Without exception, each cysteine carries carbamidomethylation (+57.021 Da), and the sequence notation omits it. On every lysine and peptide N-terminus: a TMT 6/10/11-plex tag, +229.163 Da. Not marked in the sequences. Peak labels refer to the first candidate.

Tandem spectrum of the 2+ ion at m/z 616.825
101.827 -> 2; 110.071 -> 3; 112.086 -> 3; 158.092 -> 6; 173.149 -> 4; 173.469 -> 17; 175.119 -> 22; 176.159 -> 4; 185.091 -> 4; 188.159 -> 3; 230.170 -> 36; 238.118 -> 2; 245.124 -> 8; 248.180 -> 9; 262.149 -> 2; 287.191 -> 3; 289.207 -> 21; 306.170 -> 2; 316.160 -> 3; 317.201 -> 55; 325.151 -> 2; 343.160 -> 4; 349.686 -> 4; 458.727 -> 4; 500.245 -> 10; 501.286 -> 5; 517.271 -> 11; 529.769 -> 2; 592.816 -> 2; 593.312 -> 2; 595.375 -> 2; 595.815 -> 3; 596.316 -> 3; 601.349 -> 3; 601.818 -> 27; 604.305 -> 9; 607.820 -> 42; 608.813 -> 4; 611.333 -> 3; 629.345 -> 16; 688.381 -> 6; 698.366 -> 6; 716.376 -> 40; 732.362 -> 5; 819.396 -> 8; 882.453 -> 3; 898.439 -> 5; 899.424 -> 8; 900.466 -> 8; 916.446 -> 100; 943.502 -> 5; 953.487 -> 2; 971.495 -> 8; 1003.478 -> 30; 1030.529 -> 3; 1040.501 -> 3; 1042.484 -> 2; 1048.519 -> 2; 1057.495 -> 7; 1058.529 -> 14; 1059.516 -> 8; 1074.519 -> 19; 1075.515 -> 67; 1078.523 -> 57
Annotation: y1 at 175.119 | y2 at 262.149 | y5 at 517.271 | y6 at 604.305 | y7 at 732.362 | y8 at 819.396 | y9 at 916.446 | y9++ at 458.727 | b1 at 317.201 | b3 at 501.286 | b4 at 629.345 | b5 at 716.376 | b7 at 900.466 | b8 at 971.495 | b9 at 1058.529 | y1-NH3 at 158.092 | y2-NH3 at 245.124 | y3-NH3 at 316.160 | y5-NH3 at 500.245 | y9-H2O at 898.439 | y9-NH3 at 899.424 | b4-H2O at 611.333 | b5-H2O at 698.366 | b7-H2O at 882.453 | b8-H2O at 953.487 | a1 at 289.207 | a4 at 601.349 | a5 at 688.381 | a8 at 943.502 | a9 at 1030.529 | prec-H2O++ at 607.820 | int. PS at 185.091 | int. SPSA at 343.160 | imm R-NH3 at 112.086 | cleaved tag at 230.170
Best hit: SPSQSPSASR - 99%
Monoisotopic mass: 1231.6360 Da | Explained intensity: 62% | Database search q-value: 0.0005 | Measured neutral mass: 1231.635 Da | Residues whose order the peaks leave open: P6-S7

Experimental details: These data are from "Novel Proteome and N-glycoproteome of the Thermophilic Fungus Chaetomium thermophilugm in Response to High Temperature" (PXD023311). In terms of species, the sample is from Thermochaetoides thermophila. Conditions of this sample: strain: CGMCC 3.17990; material: mycelium; medium: CCM medium; time: 3 days growth; temperature: 30, 50 and 55 °C mixed in one TMT set; fraction: 2. The proteins were cleaved with trypsin. Setup: Q Exactive Plus, HCD.